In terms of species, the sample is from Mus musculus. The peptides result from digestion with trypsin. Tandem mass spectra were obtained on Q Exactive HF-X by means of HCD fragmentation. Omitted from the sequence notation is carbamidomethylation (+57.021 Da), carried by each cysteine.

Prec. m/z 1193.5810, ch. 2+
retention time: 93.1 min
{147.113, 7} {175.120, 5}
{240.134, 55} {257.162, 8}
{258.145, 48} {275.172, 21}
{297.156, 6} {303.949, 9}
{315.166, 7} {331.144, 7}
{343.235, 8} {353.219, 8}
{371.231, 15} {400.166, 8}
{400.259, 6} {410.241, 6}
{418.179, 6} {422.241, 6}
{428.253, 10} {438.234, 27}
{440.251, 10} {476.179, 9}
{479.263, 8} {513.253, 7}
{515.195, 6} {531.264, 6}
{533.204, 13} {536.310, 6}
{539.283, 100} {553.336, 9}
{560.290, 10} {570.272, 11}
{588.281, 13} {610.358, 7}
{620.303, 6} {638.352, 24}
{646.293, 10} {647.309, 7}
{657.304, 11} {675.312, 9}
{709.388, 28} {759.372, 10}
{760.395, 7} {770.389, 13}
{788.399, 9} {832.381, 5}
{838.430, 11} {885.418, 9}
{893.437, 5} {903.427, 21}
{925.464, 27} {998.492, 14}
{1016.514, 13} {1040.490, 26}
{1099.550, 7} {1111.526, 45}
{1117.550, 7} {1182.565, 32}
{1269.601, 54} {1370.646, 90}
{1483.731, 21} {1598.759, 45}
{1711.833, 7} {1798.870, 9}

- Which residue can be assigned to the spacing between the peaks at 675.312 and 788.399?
  Difference 113.087, in line with leucine or isoleucine (L/I) (residue mass 113.084).

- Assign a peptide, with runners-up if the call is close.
    GSLLGCSIDITSAADSEAVTYQK | very strong, 99%

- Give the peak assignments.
  147.113 -> y1, 240.134 -> b3-H2O, 257.162 -> y2-H2O, 258.145 -> b3, 275.172 -> y2, 331.144 -> int(LGC), 343.235 -> a4, 353.219 -> b4-H2O, 371.231 -> b4, 400.259 -> a5, 410.241 -> b5-H2O, 418.179 -> int(LGCS), 428.253 -> b5, 438.234 -> y3, 476.179 -> int(CSID), 539.283 -> y4, 560.290 -> a6, 570.272 -> b6-H2O, 588.281 -> b6, 638.352 -> y5, 657.304 -> b7-H2O, 675.312 -> b7, 709.388 -> y6, 770.389 -> b8-H2O, 788.399 -> b8, 838.430 -> y7, 885.418 -> b9-H2O, 903.427 -> b9, 925.464 -> y8, 998.492 -> b10-H2O, 1016.514 -> b10, 1040.490 -> y9, 1099.550 -> b11-H2O, 1111.526 -> y10, 1117.550 -> b11, 1182.565 -> y11, 1269.601 -> y12, 1370.646 -> y13, 1483.731 -> y14, 1598.759 -> y15, 1711.833 -> y16, 1798.870 -> y17

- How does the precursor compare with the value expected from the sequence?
  m/z calculated: 1193.5758. Resulting error: +4.4 ppm.

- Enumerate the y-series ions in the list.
  y1, y2, y3, y4, y5, y6, y7, y8, y9, y10, y11, y12, y13, y14, y15, y16 and y17.

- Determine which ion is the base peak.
  m/z 539.283 is labelled y4, which refers to the last 4 residues (TYQK), charge 1+.

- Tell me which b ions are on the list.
  b3, b4, b5, b6, b7, b8, b9, b10 and b11.